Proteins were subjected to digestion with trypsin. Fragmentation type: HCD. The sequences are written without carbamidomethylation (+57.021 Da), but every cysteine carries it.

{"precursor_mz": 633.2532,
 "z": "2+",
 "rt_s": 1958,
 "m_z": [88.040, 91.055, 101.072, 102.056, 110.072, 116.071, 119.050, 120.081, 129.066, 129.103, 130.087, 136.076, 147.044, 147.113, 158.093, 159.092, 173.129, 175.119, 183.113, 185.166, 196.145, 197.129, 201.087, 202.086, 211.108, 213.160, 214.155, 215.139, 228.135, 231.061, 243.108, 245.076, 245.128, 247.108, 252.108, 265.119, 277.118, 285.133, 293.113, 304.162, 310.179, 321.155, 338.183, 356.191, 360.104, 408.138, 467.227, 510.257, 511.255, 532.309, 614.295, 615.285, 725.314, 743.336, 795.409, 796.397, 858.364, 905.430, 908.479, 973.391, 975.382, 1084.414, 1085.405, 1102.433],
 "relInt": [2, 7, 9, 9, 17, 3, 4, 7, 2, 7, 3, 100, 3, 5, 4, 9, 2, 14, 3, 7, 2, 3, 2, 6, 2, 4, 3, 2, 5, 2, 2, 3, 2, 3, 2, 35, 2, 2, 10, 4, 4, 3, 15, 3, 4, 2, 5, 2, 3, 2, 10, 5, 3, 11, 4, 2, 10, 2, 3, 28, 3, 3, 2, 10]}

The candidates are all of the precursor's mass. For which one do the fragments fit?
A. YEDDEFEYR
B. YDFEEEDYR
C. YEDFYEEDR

A - YEDDEFEYR. How many b and y ions does each candidate match? 10 for A, 3 for B and 6 for C.

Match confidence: 0.99
Peak annotations: y1 = 175.119, y2 = 338.183, y3 = 467.227, y4 = 614.295, y5 = 743.336, y6 = 858.364, y7 = 973.391, y8 = 1102.433, b2 = 293.113, b3 = 408.138, y1-NH3 = 158.093, y2-NH3 = 321.155, y8-H2O = 1084.414, y8-NH3 = 1085.405, a2 = 265.119, int. DD = 231.061, int. ED = 245.076, int. EF = 277.118, int. EDD = 360.104, imm. D = 88.040, imm. E = 102.056, imm. F = 120.081, imm. Y = 136.076